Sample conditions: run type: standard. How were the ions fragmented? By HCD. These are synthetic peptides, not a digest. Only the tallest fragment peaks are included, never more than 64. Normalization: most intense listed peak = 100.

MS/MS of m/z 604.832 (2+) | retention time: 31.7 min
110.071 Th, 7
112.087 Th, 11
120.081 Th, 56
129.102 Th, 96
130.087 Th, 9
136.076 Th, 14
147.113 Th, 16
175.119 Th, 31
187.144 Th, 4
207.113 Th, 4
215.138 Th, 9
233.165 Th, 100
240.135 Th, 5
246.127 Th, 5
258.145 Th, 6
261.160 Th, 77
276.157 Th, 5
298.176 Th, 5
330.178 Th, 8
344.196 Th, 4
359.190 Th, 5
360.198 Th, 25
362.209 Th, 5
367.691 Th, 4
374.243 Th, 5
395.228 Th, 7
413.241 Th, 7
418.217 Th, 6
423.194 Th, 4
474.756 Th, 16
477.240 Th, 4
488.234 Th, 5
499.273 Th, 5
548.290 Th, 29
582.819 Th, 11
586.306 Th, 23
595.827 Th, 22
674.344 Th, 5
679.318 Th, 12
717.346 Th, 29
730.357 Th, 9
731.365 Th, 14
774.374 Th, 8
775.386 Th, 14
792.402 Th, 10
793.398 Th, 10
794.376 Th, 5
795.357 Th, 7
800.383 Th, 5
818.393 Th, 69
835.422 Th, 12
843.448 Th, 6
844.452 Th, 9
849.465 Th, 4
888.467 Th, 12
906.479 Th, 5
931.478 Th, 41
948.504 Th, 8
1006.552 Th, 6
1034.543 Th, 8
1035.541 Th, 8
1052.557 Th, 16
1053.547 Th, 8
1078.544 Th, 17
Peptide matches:
* LFITMSRGAGR: 0.99
Mods: none
Calculated monoisotopic mass: 1207.6496 Da
Explained intensity: 65%
Measured neutral mass: 1207.649 Da
Order not shown by the fragments: M5-R7, A9-G10
Assigned peaks: 112.087 = Imm-R-17 | 120.081 = Imm-F | 175.119 = y1 | 187.144 = int. IT-28 | 215.138 = int. IT | 233.165 = a2 | 261.160 = b2 | 344.196 = int. FIT-18 | 360.198 = y4 | 362.209 = int. FIT | 367.691 = y7^2+ | 374.243 = b3 | 418.217 = y8^2+ | 474.756 = y9^2+ | 499.273 = y5-17 | 548.290 = y10^2+ | 586.306 = y6-17 | 595.827 = precursor-18^2+ | 717.346 = y7-17 | 818.393 = y8-17 | 835.422 = y8 | 849.465 = b7 | 888.467 = b8-18 | 906.479 = b8 | 931.478 = y9-17 | 948.504 = y9 | 1006.552 = a10 | 1034.543 = b10 | 1035.541 = b10 isotope | 1078.544 = y10-17